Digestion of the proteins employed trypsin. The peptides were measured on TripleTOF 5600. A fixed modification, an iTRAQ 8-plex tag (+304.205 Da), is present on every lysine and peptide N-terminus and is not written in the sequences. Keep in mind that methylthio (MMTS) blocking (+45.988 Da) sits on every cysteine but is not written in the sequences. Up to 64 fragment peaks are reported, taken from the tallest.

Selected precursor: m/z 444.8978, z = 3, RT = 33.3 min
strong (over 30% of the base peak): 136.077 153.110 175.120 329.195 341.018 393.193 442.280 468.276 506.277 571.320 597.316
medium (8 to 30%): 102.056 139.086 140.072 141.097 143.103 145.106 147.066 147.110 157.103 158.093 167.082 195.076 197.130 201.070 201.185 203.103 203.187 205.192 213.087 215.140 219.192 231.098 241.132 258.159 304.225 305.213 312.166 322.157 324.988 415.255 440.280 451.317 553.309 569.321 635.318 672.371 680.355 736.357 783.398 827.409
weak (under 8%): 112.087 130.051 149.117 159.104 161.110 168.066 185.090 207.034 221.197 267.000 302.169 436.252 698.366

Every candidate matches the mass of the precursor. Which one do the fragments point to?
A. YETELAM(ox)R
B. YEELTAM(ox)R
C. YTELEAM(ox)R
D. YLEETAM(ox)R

A fits best.

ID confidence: confident, 98%
Fragment matches:
102.056,imm. E
112.087,imm. R-NH3
136.077,imm. Y
158.093,y1-NH3
175.120,y1
258.159,y2-CH4SO
305.213,tag ion
322.157,y2
329.195,y3-CH4SO
393.193,y3
440.280,a1
442.280,y4-CH4SO
468.276,b1
506.277,y4
569.321,a2
571.320,y5-CH4SO
597.316,b2
635.318,y5
672.371,y6-CH4SO
680.355,b3-H2O
698.366,b3
736.357,y6
827.409,b4